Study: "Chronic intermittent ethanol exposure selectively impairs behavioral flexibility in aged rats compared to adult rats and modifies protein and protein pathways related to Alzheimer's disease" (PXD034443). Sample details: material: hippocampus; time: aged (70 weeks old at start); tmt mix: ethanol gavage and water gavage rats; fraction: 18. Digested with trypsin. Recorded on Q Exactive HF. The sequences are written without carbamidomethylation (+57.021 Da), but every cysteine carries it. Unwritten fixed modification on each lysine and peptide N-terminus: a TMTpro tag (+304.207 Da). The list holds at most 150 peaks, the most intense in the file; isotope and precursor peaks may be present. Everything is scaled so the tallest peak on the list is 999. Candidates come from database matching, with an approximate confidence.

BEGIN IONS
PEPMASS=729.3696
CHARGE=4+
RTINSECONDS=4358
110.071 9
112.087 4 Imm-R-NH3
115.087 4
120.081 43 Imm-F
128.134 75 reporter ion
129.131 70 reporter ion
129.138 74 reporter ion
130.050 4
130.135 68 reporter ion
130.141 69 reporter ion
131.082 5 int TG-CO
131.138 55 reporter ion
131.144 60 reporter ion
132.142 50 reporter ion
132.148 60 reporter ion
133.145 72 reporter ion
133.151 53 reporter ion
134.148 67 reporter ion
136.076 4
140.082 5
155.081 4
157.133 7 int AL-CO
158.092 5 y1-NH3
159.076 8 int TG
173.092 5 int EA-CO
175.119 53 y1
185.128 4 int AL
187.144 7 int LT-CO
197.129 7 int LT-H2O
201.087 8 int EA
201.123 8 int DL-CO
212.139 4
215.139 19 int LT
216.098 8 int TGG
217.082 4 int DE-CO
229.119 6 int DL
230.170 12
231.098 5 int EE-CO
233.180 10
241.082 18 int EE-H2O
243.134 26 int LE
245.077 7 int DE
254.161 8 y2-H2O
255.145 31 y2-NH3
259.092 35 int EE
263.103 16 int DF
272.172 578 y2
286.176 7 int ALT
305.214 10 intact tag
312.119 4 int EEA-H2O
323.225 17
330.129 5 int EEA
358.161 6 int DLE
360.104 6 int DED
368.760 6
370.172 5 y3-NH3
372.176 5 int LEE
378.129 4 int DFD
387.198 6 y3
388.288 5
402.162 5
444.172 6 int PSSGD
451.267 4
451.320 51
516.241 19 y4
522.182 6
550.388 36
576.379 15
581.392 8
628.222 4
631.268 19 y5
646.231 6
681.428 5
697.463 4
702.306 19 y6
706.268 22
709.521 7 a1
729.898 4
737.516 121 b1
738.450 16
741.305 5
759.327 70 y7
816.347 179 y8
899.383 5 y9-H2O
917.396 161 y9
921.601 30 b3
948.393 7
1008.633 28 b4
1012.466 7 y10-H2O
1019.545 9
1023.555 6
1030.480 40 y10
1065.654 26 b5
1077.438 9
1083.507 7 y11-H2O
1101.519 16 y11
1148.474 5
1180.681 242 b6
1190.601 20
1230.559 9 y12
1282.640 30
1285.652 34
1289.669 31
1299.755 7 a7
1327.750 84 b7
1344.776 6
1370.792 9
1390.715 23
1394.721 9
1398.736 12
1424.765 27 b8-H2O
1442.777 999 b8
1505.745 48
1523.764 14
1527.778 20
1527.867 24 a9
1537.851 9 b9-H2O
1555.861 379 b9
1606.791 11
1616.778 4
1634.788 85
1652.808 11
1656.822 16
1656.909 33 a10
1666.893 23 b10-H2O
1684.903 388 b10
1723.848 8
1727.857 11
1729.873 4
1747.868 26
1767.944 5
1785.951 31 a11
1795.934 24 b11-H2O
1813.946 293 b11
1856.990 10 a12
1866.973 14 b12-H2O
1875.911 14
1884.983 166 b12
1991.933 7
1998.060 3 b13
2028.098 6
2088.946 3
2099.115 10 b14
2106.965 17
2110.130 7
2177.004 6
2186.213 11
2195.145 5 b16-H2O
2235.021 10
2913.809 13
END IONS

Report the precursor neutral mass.
2913.449 Da [(m/z − 1.00728) × 4].

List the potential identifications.
KPSSGDFDLEEALTGGADEDPR (near certain, 99%)

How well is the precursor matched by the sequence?
Taking 729.3695 as the calculated m/z, the error equals +0.1 ppm.